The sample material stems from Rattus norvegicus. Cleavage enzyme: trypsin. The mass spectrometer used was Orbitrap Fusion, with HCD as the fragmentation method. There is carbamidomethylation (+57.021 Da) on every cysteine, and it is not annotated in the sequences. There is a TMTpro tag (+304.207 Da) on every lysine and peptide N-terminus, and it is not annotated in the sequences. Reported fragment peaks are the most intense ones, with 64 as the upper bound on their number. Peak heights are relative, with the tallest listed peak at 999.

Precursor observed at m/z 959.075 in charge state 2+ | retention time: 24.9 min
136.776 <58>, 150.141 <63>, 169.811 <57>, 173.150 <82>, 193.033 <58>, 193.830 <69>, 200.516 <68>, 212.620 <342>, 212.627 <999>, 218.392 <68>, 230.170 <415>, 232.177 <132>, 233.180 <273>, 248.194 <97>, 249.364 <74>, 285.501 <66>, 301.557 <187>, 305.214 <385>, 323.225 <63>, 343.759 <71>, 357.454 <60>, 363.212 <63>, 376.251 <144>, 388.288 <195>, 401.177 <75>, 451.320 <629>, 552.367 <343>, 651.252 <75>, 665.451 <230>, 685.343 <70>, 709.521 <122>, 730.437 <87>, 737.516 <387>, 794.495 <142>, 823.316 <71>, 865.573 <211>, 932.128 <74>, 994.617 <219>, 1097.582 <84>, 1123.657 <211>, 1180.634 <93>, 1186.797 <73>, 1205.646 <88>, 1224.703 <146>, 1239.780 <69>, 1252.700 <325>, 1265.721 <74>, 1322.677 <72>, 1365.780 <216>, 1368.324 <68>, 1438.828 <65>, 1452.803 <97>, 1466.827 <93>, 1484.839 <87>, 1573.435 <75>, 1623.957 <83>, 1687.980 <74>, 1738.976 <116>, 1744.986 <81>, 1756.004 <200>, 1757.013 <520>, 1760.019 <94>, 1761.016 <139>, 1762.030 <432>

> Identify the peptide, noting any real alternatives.
  KQEEELTK (99%)

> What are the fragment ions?
cleaved tag (305.214); y1 (451.320); y2 (552.367); y3 (665.451); a1 (709.521); b1 (737.516); y4 (794.495); b2 (865.573); b3 (994.617); b4 (1123.657); y7 (1180.634); a5 (1224.703); b5 (1252.700); b6 (1365.780); a7 (1438.828); b7 (1466.827)